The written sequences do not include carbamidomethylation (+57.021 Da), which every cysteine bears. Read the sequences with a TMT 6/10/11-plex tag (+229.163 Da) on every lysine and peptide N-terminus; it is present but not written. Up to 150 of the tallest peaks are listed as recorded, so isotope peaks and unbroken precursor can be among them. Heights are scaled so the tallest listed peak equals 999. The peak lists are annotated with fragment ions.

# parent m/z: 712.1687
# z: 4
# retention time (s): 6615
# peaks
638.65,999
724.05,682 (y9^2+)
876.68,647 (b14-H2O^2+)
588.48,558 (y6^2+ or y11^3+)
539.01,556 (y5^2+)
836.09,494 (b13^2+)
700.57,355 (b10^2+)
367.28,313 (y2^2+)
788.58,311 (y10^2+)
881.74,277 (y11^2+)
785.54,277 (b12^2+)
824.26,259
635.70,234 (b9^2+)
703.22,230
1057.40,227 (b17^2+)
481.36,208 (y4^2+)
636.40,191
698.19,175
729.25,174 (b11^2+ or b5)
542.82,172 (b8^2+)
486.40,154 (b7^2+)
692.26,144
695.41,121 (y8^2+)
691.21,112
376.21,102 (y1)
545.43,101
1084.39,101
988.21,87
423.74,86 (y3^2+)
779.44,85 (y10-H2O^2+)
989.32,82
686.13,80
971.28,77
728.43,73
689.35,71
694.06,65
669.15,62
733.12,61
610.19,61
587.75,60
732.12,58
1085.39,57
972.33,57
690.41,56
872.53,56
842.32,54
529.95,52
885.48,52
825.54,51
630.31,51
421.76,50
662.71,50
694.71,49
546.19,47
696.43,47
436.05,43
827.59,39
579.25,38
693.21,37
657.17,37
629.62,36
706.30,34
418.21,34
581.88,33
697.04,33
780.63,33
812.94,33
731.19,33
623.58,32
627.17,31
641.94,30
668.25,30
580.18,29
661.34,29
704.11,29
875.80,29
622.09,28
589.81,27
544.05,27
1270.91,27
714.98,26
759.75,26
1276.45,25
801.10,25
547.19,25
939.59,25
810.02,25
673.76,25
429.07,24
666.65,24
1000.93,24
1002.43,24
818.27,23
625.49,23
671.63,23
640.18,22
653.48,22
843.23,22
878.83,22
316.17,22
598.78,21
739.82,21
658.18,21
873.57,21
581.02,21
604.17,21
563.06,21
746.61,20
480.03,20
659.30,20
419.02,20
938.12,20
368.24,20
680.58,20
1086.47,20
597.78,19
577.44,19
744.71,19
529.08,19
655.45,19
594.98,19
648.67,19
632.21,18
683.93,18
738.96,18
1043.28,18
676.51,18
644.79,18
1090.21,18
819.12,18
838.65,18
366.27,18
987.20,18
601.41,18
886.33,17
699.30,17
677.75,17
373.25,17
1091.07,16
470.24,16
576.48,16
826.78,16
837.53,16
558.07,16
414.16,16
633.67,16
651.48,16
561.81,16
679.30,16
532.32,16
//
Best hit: N[Deamidated]GLTLIELWEGLTVDDIKK
Reliability: probable
Mods: deamidation on N1 | Chemical formula: C122[13C]12H220N25[15N]3O38 | Error: -0.0 ppm | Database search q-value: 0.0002 | Order taken from the database: N1-E7

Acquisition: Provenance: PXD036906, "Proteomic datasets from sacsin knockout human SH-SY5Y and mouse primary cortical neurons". Species of origin: Mus musculus. The peptides come from proteins digested with trypsin. MS/MS fragmentation: CID. Expect fragment mass errors of up to 0.5 m/z.